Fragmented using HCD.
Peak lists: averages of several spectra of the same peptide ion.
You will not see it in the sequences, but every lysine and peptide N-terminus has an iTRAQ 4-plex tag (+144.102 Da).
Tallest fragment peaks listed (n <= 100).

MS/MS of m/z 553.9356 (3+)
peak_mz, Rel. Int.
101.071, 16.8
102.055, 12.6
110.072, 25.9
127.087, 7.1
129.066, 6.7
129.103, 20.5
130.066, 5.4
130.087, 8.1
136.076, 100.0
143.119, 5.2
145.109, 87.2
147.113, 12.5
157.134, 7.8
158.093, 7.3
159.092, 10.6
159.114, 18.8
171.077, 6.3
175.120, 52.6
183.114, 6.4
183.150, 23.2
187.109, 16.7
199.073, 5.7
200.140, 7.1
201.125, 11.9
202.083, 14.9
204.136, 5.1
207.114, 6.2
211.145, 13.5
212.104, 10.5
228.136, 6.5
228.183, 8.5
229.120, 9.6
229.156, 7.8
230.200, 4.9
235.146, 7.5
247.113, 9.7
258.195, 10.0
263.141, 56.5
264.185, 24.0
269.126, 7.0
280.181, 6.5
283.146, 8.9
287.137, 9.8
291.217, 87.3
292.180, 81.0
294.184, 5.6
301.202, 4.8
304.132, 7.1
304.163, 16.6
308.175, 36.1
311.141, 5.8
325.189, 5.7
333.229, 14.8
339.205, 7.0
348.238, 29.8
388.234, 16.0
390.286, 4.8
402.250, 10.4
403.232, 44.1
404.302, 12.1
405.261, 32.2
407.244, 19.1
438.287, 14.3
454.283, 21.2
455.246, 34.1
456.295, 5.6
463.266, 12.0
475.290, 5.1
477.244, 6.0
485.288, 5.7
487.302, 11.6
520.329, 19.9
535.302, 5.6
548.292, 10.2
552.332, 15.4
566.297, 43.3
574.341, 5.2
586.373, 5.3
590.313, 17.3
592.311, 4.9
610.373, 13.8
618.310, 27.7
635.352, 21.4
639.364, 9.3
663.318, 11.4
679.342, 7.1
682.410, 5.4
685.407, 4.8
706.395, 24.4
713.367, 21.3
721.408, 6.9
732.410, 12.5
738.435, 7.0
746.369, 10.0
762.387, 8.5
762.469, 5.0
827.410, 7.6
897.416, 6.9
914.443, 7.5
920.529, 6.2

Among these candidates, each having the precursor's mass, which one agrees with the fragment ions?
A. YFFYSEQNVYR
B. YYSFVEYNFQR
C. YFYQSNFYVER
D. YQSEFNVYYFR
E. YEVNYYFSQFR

The answer is YFYQSNFYVER, option C. Matched ions (b and y): 4 for A, 2 for B, 11 for C, 2 for D and 2 for E.

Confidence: near certain
Assigned peaks:
101.07  imm Q
102.06  imm E
136.08  imm Y
145.11  cleaved tag
158.09  y1-NH3
175.12  y1
280.18  a1
287.14  y2-NH3
304.16  y2
308.18  b1
403.23  y3
455.25  b2
548.29  y4-H2O
566.30  y4
590.31  a3
618.31  b3
713.37  y5
746.37  b4
827.41  y6
897.42  y7-NH3
914.44  y7